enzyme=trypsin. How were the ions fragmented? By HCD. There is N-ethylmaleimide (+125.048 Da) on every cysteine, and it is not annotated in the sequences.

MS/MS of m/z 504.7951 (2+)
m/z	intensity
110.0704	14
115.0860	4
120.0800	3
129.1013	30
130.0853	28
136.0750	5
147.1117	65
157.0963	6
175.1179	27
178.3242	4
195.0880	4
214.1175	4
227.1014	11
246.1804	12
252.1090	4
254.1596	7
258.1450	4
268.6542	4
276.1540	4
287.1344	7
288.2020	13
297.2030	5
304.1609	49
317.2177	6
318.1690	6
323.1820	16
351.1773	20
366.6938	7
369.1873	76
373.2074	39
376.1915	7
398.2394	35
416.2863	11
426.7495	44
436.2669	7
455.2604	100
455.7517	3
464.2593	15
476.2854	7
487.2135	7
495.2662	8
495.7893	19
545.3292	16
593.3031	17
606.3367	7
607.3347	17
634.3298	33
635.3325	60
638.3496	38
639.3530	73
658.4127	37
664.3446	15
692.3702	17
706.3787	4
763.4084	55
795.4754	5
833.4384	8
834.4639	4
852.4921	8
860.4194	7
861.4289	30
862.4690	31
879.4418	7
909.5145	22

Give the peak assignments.
immonium H 110.0704, a(2) 129.1013, y(1)-NH3 130.0853, y(1) 147.1117, b(2) 157.0963, internal GH 195.0880, b(3) 214.1175, y(2) 246.1804, internal GGH 252.1090, y(3) 317.2177, a(4) 323.1820, b(4) 351.1773, y(7)²⁺ 398.2394, y(4) 416.2863, y(8)²⁺ 426.7495, a(5) 436.2669, y(9)²⁺ 455.2604, b(5) 464.2593, parent-H2O²⁺ 495.7893, y(5) 545.3292, b(6) 593.3031, y(6) 658.4127, b(7) 692.3702, b(8) 763.4084, y(7) 795.4754, y(8) 852.4921, b(9) 862.4690, y(9) 909.5145

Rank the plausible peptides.
* VGGHIEVAVK - 0.99

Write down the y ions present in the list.
y1, y2, y3, y4, y5, y6, y7, y8 and y9.

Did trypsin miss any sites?
No.